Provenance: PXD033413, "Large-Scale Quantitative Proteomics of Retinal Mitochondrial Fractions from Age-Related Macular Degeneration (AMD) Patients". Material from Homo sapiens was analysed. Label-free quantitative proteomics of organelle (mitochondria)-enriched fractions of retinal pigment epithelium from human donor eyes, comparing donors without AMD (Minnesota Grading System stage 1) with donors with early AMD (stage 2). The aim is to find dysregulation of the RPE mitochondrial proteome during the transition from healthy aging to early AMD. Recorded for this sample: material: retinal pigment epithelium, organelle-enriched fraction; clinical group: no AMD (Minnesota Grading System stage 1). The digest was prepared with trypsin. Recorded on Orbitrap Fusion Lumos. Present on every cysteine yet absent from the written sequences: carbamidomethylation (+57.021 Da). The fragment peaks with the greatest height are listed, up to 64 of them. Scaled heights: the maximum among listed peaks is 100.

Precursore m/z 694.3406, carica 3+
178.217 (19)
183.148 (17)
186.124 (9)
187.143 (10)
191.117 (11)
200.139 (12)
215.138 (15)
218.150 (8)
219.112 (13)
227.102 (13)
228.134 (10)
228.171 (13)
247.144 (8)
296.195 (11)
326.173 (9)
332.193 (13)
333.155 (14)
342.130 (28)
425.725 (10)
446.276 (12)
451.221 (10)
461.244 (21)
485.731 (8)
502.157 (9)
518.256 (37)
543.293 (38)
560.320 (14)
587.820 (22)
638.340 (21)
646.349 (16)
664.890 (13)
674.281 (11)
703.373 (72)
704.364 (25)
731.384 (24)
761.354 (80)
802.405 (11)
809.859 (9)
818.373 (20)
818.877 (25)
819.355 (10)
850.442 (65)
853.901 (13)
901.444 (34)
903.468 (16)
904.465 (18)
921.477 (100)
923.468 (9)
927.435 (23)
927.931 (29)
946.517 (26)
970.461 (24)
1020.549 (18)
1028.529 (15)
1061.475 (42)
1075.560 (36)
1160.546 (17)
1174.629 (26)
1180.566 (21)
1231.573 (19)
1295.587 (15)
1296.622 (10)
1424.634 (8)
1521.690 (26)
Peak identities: [(218.150, "y2 +AK"), (332.193, "y3 +N"), (461.244, "y4 +E"), (518.256, "y5 +G"), (646.349, "y6 +K"), (703.373, "y7 +G"), (850.442, "y8 +F"), (425.725, "y8 2+"), (921.477, "y9 +A"), (1020.549, "y10 +V"), (1180.566, "y11 +C"), (1295.587, "y12 +D"), (1424.634, "y13 +E"), (1521.690, "y14 +P"), (761.354, "y14 2+"), (818.373, "y15 2+ +N"), (853.901, "y16 2+ +A"), (927.435, "y17 2+ +F"), (228.171, "b2 +KV"), (446.276, "b4 +FA"), (560.320, "b5 +N"), (901.444, "b8 +PED"), (451.221, "b8 2+"), (1061.475, "b9 +C"), (1160.546, "b10 +V"), (1231.573, "b11 +A"), (200.139, "y2-H2O"), (903.468, "y9-H2O"), (904.465, "y9-NH3"), (809.859, "y15-NH3 2+"), (543.293, "b5-NH3"), (186.124, "GK internal"), (191.117, "FA-CO internal"), (219.112, "FA internal"), (227.102, "PE internal"), (247.144, "VF internal"), (333.155, "FAN internal"), (342.130, "PED internal"), (502.157, "PEDC internal"), (818.877, "y15 2+ M+1"), (927.931, "y17 2+ M+1")]
Proposed peptides: {"KVFANPEDCVAFGKGENAK": "99%"}
Mods: only the fixed ones; Elemental formula: C91H141N25O29S; Calculated mass: 2080.0048 Da; Precursor mass error: -2.3 ppm; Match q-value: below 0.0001; From protein: Microsomal glutathione S-transferase 1 (MGST1, P10620); Residues: 42-60; Taxon: Homo sapiens; Observed mass: 2080.000 Da; Residues whose order the peaks leave open: K1-V2, A18-K19